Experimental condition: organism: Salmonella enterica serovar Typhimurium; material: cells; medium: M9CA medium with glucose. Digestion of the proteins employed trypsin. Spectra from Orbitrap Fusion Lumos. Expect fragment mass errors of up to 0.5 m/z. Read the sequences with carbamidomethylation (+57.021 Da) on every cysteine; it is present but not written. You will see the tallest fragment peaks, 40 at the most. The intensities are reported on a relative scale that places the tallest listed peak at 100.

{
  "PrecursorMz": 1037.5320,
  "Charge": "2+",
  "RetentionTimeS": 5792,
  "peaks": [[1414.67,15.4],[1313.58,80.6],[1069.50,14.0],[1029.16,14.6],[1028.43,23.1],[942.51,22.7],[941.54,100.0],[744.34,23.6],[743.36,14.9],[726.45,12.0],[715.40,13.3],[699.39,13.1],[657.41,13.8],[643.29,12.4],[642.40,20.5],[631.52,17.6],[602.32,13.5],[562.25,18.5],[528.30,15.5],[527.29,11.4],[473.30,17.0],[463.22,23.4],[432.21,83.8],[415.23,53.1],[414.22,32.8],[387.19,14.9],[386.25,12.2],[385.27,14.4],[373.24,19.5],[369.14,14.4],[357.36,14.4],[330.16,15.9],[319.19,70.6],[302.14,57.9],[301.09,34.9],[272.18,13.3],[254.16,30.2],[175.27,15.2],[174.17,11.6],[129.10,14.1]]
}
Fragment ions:
m/z 175.27: y1 +R
m/z 473.30: y4 +NAI
m/z 602.32: y5 +E
m/z 715.40: y6 +L
m/z 941.54: y8 +PE
m/z 1069.50: y9 +Q
m/z 1313.58: y11 +PF
m/z 657.41: y11^2
m/z 1414.67: y12 +T
m/z 319.19: b2 +QW(+3.99)
m/z 432.21: b3 +I
m/z 301.09: b2-18
m/z 302.14: b2-17
m/z 414.22: b3-18
m/z 415.23: b3-17
m/z 527.29: b4-18
m/z 528.30: b4-17
m/z 642.40: b5-18
m/z 743.36: b6-18
m/z 744.34: b6-17
m/z 1028.43: p-18^2
m/z 942.51: y8 iso1
Shortlist:
1. QW(+3.99)IIDTPFQPELENAIR [good, 90%]
Modifications: oxidation to kynurenine on W2
Elemental formula: C94H144N24O29
Monoisotopic mass: 2073.0531 Da
Error: -1.8 ppm
Bonds covered: 10 of 16
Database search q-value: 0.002
Order not shown by the fragments: Q1-W2, I4-D5, P7-F8, P10-E11, N14-I16